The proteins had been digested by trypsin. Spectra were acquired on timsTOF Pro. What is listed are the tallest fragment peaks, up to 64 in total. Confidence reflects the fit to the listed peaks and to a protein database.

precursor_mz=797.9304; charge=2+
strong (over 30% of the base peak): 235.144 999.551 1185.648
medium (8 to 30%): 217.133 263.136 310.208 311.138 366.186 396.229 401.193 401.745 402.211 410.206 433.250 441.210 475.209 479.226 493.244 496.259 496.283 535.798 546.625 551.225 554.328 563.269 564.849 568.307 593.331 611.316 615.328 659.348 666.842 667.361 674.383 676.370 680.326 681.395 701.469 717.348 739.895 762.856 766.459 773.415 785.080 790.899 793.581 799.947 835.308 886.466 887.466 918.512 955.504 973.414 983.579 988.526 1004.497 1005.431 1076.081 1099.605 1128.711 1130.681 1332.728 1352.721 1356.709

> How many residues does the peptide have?
A total of 13 residues.

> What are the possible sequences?
VYFSVLNLYTFTK (very strong)

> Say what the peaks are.
a2 (235.144) | b2 (263.136) | b3 (410.206) | b4-18 (479.226) | y4 (496.283) | y10^2+ (593.331) | y5 (659.348) | y12-17^2+ (739.895) | y7 (886.466) | b8-18 (918.512) | y8 (999.551) | y10 (1185.648) | y11 (1332.728)

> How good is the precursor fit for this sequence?
The error is +1.2 ppm, given a calculated m/z of 797.9294.

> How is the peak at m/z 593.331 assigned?
The peak at m/z 593.331 is assigned to y10^2+, which represents the last 10 residues (SVLNLYTFTK), charge 2+.

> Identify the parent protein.
SusC/RagA family TonB-linked outer membrane protein (BKM63_05075, A0A1J7CPY2), residues 989 to 1001 (other genes whose proteins hold it: 1).